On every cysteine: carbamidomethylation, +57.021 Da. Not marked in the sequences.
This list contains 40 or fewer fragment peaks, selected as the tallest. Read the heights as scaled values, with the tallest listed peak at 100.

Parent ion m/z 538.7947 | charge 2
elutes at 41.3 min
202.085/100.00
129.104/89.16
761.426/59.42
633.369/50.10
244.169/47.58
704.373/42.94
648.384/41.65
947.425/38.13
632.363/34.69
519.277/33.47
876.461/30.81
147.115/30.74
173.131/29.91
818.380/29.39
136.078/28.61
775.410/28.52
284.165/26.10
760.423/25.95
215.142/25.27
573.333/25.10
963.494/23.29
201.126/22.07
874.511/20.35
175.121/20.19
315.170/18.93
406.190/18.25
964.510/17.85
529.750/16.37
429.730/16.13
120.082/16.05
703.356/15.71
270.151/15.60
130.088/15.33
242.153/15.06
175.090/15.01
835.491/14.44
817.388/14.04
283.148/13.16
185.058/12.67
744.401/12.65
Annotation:
y1-18	129.104
y1-17	130.088
y1	147.115
a2	173.131
b2	201.126
y2	244.169
b3-18	284.165
y8-18(2+)	429.730
y5	573.333
y6	704.373
y7	775.410
y8	876.461
y9	963.494
Top hit: LSTAMSELPK
Confidence: 0.99
Formula: C46H81N11O16S
Monoisotopic mass: 1075.5583 Da
Intensity explained: 37%
Backbone bonds with an ion: 7 of 9
Protein match: DNA polymerase III subunit delta (holA, A0AAW9JTY9)
Organism: Carnobacterium maltaromaticum
Precursor neutral mass: 1075.575 Da
Order not fixed by the main ion series: S6-L8
Looks chimeric with: SNIQLICAR, 2+, precursor 537.80. Ions: y1 175.121, b2 202.085, b3 315.170, y3 406.190, y4 519.277, y5 632.363, y6 760.423

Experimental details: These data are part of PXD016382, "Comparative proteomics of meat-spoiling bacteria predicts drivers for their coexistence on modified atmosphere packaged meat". Proteins were digested with trypsin. The spectra come from Q Exactive HF-X, and fragmentation was by HCD.